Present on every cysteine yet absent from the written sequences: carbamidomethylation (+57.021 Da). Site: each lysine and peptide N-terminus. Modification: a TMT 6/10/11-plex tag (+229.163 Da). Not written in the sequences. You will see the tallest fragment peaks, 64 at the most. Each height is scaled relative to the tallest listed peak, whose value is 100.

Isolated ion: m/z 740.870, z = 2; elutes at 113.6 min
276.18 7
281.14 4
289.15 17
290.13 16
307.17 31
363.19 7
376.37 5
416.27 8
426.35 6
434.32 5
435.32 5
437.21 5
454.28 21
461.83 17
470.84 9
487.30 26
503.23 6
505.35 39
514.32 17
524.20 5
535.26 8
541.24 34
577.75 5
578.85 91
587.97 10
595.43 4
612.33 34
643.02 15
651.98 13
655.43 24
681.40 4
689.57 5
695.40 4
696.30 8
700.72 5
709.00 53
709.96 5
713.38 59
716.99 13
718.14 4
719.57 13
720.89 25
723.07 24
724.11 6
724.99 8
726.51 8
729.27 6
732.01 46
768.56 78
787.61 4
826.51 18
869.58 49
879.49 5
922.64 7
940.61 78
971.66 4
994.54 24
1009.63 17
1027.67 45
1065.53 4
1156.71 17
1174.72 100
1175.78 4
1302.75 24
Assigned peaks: 289.15 = y2-18 | 307.17 = y2 | 416.27 = b2 | 437.21 = y3-17 | 454.28 = y3 | 487.30 = b3 | 524.20 = y4-17 | 541.24 = y4 | 595.43 = y5-17 | 612.33 = y5 | 655.43 = b5 | 695.40 = y6-18 | 696.30 = y6-17 | 713.38 = y6 | 732.01 = parent-18^2 | 768.56 = b6 | 826.51 = y7 | 869.58 = b7 | 879.49 = y8-18 | 922.64 = b8-18 | 940.61 = b8 | 994.54 = y9 | 1009.63 = b9-18 | 1027.67 = b9 | 1065.53 = y10 | 1156.71 = b10-18 | 1174.72 = b10 | 1175.78 = b10+i | 1302.75 = b11
Suggested sequence: ADAPALTASFQC, very strong, 99%
PTMs: only the fixed ones
Calculated mass: 1479.7231 Da
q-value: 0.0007
Protein: Intermembrane lipid transfer protein VPS13C (VPS13C, Q709C8)
Cleavage: one end was not made by the enzyme
Order not fixed by the main ion series: A1-D2, P4-A5

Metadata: The sample analysed here came from Homo sapiens. The sample: run type: fraction series; strain: Jurkat; material: cells; health: T-cell acute lymphoblastic leukemia cell line; time: 4 hours; tmt channels: vehicle (DMSO) x3, ALV1 1 µM, ALV2 1 µM; fraction: 14. Protein cleavage by trypsin. These are CID spectra acquired on Orbitrap Fusion Lumos. MS2 resolution: low (0.5 m/z tolerance).